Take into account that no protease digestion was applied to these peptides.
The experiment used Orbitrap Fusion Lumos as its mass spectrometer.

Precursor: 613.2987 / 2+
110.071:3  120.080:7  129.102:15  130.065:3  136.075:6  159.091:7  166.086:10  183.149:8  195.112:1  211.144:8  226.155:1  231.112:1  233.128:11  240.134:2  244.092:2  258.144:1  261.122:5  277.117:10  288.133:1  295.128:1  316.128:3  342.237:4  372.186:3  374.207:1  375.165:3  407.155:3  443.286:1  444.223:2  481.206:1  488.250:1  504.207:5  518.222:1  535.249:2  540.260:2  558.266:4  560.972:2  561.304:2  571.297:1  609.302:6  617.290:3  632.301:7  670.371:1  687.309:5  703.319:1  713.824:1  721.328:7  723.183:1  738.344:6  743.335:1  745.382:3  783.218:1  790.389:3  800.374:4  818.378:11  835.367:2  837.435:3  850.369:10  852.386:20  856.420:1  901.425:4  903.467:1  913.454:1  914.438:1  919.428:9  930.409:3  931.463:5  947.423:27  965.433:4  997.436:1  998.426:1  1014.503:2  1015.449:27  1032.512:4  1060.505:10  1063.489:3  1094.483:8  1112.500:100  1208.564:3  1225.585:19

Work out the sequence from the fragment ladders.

Neutral precursor mass: 1224.583 Da, from m/z 613.2987 at charge 2+.

y-ion ladder, read starting at the C-terminus, from H2O plus a proton (19.018):
y1 166.086: +147.068 = F
y2 295.128: +129.042 = E
y3 481.206: +186.078 = W
y4 609.302: +128.096 = K
y5 738.344: +129.042 = E
y6 852.386: +114.042 = N
y7 1015.449: +163.063 = Y
y8 1112.500: +97.051 = P
From: last y ion; to: whole peptide (MH+); difference: 113.09 = L/I

b ladder, read from the N-terminal end, beginning with a proton (1.007):
b2 211.144: +210.137 = a gap that fits L/I + P (order open)
b3 374.207: +163.063 = Y
b4 488.250: +114.043 = N
b5 617.290: +129.040 = E
b6 745.382: +128.092 = K
b7 931.463: +186.081 = W
b8 1060.505: +129.042 = E
Going from the last b ion to the whole peptide (MH+ minus water): 147.07 = F

The peptide that matches is LPYNEKWEF, with a calculated mass of 1224.582 Da. Caveat: nothing in these steps tells L from I.

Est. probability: 0.99
Fragment annotation:
  120.080 Imm-F
  136.075 Imm-Y
  159.091 Imm-W
  166.086 y1
  183.149 a2
  211.144 b2
  233.128 int PY-CO
  240.134 int EK-H2O
  244.092 int NE
  258.144 int EK
  261.122 int PY
  277.117 y2-H2O
  288.133 int WE-CO
  295.128 y2
  316.128 int WE
  372.186 int NEK
  374.207 b3
  375.165 int PYN
  407.155 int YNE
  444.223 int EKW
  481.206 y3
  488.250 b4
  504.207 int PYNE
  535.249 int YNEK
  558.266 int NEKW
  609.302 y4
  617.290 b5
  632.301 int PYNEK
  738.344 y5
  745.382 b6
  818.378 int PYNEKW
  835.367 y6-NH3
  852.386 y6
  903.467 a7
  913.454 b7-H2O
  914.438 b7-NH3
  931.463 b7
  997.436 y7-H2O
  998.426 y7-NH3
  1015.449 y7
  1032.512 a8
  1060.505 b8
  1094.483 y8-H2O
  1112.500 y8
  1225.585 precursor